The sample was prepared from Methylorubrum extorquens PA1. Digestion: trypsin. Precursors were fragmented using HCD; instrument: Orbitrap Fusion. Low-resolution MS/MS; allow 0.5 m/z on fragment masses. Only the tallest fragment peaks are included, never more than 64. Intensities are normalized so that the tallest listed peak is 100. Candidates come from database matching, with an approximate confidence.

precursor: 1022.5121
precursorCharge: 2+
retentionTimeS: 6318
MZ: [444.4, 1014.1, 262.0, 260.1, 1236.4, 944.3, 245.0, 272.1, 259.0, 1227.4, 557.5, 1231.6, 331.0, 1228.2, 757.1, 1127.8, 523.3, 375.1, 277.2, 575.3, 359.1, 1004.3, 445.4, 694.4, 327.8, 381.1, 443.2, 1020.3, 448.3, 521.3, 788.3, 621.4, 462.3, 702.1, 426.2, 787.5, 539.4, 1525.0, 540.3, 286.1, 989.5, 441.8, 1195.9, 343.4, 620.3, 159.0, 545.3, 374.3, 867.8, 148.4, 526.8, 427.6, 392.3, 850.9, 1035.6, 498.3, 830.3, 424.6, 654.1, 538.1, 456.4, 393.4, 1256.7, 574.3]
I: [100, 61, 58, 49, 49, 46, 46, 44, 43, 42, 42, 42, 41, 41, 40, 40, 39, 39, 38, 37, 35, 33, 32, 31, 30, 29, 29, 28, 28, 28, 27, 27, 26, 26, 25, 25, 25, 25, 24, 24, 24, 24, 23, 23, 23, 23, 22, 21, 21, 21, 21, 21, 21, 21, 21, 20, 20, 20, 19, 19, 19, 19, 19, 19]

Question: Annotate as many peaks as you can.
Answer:
m/z 277.2: y2 +EE
m/z 392.3: y3 +D
m/z 521.3: y4 +E
m/z 620.3: y5 +V
m/z 262.0: b2 +C[Carbamidomethyl]T
m/z 375.1: b3 +I
m/z 462.3: b4 +S
m/z 575.3: b5 +L
m/z 654.1: b6-18

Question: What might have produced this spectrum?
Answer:
1. C[Carbamidomethyl]TISLPLPTQITVVEDEE: confident, 99%